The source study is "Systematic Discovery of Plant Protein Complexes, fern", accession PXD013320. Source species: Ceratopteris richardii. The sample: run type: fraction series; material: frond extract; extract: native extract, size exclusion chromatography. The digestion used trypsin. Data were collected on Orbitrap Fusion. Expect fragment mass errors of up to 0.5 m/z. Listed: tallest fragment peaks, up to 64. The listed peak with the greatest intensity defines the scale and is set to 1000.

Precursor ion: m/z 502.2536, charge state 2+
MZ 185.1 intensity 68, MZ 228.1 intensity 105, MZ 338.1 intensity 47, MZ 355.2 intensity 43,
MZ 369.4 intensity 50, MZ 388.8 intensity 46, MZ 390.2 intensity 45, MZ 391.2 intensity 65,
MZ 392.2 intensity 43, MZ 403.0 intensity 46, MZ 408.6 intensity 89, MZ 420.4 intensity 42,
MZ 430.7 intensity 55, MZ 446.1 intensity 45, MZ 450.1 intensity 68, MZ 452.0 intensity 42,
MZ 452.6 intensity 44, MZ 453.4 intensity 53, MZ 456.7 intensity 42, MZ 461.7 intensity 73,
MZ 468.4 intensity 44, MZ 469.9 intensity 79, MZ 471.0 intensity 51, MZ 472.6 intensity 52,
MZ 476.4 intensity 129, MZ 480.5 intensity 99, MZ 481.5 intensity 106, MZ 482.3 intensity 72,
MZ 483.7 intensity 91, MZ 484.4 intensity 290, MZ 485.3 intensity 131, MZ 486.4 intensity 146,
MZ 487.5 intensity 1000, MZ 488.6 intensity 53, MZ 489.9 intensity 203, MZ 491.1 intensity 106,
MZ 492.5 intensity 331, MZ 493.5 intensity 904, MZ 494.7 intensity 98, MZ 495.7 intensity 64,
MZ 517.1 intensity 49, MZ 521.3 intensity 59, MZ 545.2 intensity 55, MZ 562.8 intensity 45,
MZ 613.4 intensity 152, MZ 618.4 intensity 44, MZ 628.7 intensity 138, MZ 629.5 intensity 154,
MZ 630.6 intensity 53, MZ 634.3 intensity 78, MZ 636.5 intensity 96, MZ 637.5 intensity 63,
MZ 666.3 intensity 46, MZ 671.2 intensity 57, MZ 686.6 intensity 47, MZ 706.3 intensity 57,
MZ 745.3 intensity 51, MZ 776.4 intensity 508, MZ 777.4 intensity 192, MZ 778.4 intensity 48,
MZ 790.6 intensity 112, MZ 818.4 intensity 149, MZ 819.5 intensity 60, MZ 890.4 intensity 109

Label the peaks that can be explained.
mz,ion
228.1,b(2)
338.1,y(2)
391.2,b(3)
493.5,prec-H2O(2+)
613.4,y(4)
666.3,b(5)
776.4,y(5)
777.4,y(5) M+1
890.4,y(6)

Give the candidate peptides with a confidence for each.
#1 INYQFYR - almost certain

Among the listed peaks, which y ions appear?
y2, y4, y5 and y6.

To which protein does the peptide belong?
Photosystem I reaction center subunit II, chloroplastic (KP509_14G082100, A0A8T2TBF8), residues 140 to 146 (not unique: other genes encoding it, 1).